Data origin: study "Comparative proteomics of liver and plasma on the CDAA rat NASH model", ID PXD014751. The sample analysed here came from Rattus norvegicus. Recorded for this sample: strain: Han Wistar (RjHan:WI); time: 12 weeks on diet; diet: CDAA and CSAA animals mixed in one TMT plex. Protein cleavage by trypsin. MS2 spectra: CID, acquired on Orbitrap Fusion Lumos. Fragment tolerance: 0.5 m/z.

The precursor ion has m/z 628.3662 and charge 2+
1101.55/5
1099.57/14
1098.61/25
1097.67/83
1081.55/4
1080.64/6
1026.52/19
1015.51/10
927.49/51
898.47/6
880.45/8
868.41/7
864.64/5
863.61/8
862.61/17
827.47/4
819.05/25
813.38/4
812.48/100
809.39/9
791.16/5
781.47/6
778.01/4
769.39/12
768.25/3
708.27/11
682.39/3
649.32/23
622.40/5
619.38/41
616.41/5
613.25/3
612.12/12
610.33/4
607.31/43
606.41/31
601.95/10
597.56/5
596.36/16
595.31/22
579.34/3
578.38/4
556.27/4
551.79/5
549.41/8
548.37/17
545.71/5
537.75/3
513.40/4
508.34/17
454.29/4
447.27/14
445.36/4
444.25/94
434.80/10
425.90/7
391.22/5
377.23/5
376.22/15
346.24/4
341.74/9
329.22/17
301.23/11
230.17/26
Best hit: [+229.1629]-VDYTTAK[+229.1629], firm, 99%
Molecular formula: C51[13C]8H96N10[15N]2O17 | Calculated monoisotopic mass: 1254.7225 Da | Mass error: -3.7 ppm | Intensity explained: 50% | Bonds covered: 6 of 6 | Neutral mass: 1254.718 Da | Termini: one end was not made by the enzyme | Order not fixed by the main ion series: none
Annotation: 301.23 is a1, 329.22 is b1, 376.22 is y1, 377.23 is y1 iso1, 444.25 is b2, 445.36 is b2 iso1, 447.27 is y2, 548.37 is y3, 549.41 is y3 iso1, 607.31 is b3, 619.38 is precursor-H2O^2, 649.32 is y4, 708.27 is b4, 781.47 is a5, 809.39 is b5, 812.48 is y5, 813.38 is y5 iso1, 880.45 is b6, 927.49 is y6